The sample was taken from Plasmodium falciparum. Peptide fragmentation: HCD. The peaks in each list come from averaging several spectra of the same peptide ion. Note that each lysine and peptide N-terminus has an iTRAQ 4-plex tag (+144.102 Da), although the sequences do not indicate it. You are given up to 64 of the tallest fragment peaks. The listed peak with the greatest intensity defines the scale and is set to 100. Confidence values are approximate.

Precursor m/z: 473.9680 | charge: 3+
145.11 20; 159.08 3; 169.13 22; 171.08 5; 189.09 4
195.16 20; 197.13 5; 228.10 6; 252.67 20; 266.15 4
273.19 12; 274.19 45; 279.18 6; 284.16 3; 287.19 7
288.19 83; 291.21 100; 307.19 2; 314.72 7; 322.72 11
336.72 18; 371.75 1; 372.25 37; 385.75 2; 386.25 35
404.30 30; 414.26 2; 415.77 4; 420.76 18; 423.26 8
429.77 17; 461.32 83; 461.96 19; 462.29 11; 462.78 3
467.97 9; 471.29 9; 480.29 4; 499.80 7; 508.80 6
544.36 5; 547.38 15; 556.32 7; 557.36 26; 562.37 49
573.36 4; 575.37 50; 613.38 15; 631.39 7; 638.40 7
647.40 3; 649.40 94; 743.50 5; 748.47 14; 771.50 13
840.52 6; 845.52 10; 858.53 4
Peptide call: KSAPVSTGIK - confident, 99%
Theoretical neutral mass: 1418.8822 Da | Stretches of unproven order: K1-S2
Fragment assignments: 291.21 [y1], 649.40 [y5], 461.32 [y3], 288.19 [b3(2+)], 575.37 [b3], 562.37 [y4], 386.25 [b5(2+)], 404.30 [y2], 557.36 [b3-18], 169.13 [PV-28 internal], 252.67 [b2(2+)], 145.11 [cleaved tag], 420.76 [b6-18(2+)], 336.72 [b4(2+)], 429.77 [b6(2+)], 547.38 [a3], 748.47 [y6], 771.50 [b5], 845.52 [y7], 467.97 [precursor-18(3+)], 471.29 [b7-18(2+)], 423.26 [y7(2+)], 631.39 [y5-18], 499.80 [b8-18(2+)], 840.52 [b6-18], 508.80 [b8(2+)], 279.18 [b3-18(2+)], 743.50 [a5], 197.13 [PV internal], 544.36 [y4-18], 171.08 [ST-18 internal], 480.29 [b7(2+)], 266.15 [PVS-18 internal], 858.53 [b6], 189.09 [ST internal], 284.16 [PVS internal], 159.08 [SA internal], 414.26 [y7-18(2+)]